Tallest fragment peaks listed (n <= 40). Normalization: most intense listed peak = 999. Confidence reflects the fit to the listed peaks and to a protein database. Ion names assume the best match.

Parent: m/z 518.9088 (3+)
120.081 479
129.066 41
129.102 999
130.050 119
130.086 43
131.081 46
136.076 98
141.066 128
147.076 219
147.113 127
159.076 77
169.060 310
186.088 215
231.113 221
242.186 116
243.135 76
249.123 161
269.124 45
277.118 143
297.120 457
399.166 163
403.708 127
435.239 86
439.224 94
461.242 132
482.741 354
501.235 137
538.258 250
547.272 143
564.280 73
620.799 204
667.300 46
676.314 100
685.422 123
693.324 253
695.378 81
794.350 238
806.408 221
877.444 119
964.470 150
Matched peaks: {"y1+ +K": 147.113, "y3+ +C[Carbamidomethyl]K": 435.239, "y4+ +E": 564.280, "y5+ +E": 693.324, "y6+ +L": 806.408, "y6++": 403.708, "y7+ +A": 877.444, "y7++": 439.224, "y8+ +S": 964.470, "y8++": 482.741, "y10++ +FE": 620.799, "y1-H2O+": 129.102, "y1-NH3+": 130.086, "y9-H2O++": 538.258, "y11-NH3++": 676.314, "b2-H2O+": 169.060, "b3-H2O+": 297.120, "a2+": 159.076, "internal GQ": 186.088, "internal LE": 243.135, "internal FE-CO": 249.123, "internal FE": 277.118, "Imm-F": 120.081}
Leading candidate: EGQFESALEEC[Carbamidomethyl]KK
Estimated confidence: near certain
Alternatives: -
Calculated monoisotopic mass: 1553.7032 Da | Error: +0.9 ppm | Bonds covered: 8 of 12 | From protein: HSac2 domain-containing protein (NEMVEDRAFT_v1g127574, A7SQI5) | Residues: 6-18 | Protein's organism: Nematostella vectensis | Cleavage: one end was not made by the enzyme | Residues whose order the peaks leave open: E1-Q3, F4-E5, C11-K12

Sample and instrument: Sample organism: Nematostella vectensis. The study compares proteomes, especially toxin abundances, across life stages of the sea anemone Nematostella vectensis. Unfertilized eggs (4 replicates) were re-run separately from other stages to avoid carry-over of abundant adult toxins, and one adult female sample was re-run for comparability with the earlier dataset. The proteins were cleaved with trypsin. The measurements used Q Exactive as the mass spectrometer and HCD for fragmentation.